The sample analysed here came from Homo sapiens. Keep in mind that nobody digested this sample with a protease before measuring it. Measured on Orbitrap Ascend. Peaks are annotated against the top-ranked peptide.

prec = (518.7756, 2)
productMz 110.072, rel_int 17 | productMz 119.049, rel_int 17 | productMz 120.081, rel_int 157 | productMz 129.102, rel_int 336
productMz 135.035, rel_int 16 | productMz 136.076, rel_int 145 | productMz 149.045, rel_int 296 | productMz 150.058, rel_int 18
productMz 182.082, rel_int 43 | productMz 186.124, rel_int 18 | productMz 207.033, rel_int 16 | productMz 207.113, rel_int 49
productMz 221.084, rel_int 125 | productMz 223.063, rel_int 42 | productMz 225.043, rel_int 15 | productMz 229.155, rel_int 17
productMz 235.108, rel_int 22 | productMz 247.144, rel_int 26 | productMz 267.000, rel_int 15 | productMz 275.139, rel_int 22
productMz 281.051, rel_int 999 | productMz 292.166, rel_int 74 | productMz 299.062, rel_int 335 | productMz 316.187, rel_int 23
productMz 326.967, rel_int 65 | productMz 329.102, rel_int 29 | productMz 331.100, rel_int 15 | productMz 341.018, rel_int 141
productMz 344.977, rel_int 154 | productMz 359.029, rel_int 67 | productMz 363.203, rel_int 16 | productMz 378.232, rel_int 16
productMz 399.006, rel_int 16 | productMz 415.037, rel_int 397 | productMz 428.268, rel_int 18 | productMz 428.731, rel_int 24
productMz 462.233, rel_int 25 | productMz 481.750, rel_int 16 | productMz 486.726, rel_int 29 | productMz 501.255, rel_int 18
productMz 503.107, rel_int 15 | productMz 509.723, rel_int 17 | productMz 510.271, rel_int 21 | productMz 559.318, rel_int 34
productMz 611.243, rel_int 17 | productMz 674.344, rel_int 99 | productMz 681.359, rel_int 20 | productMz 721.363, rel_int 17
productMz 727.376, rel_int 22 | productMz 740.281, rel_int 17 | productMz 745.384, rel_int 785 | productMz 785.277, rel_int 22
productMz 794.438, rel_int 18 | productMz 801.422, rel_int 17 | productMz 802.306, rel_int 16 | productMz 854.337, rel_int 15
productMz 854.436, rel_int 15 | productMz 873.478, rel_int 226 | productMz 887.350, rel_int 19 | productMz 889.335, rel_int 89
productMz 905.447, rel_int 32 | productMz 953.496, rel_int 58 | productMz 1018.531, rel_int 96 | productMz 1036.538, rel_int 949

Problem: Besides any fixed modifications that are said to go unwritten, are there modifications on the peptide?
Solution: No, nothing to report.

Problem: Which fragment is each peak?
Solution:
m/z 316.187: y3
m/z 559.318: y5
m/z 674.344: y6
m/z 745.384: y7
m/z 873.478: y8
m/z 292.166: b2
m/z 363.203: b3
m/z 721.363: b6
m/z 905.447: b8
m/z 727.376: y7-H2O
m/z 428.731: y8-NH3^2
m/z 275.139: b2-NH3
m/z 1036.538: prec
m/z 136.076: imm. Y

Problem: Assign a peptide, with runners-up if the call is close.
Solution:
  YKADRSPSL 99%

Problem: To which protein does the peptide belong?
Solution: Protein TASOR 2 (TASOR2, Q5VWN6), residues 214 to 222.